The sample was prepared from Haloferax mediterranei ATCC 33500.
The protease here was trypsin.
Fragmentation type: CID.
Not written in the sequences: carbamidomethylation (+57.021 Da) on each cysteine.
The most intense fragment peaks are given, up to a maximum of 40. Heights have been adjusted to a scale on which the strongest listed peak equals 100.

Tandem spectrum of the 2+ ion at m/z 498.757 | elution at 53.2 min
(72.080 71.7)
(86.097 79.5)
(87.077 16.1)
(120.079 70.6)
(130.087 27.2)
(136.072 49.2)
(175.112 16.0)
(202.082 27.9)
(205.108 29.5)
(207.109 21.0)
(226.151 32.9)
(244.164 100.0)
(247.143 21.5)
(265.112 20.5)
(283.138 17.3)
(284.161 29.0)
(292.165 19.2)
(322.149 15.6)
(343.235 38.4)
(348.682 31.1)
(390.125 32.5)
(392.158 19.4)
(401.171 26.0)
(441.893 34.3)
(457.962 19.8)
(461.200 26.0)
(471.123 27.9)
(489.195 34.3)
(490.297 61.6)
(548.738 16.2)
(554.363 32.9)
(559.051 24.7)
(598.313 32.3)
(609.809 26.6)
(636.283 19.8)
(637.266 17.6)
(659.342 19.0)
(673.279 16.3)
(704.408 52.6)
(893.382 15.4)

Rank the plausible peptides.
EYDVFVPK (very high)

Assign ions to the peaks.
244.16 y2 | 343.24 y3 | 490.30 y4 | 704.41 y6 | 130.09 y1-NH3 | 390.13 b3-H2O | 489.20 b4-H2O | 72.08 V immonium | 120.08 F immonium

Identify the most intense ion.
The ion at m/z 244.164 is y2, corresponding to the last 2 residues (PK), charge 1+.

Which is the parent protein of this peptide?
Small ribosomal subunit protein uS17 (rpsQ, I3R7Q0), residues 55 to 62.

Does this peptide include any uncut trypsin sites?
Missed sites: 0.

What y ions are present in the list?
y2, y3, y4 and y6.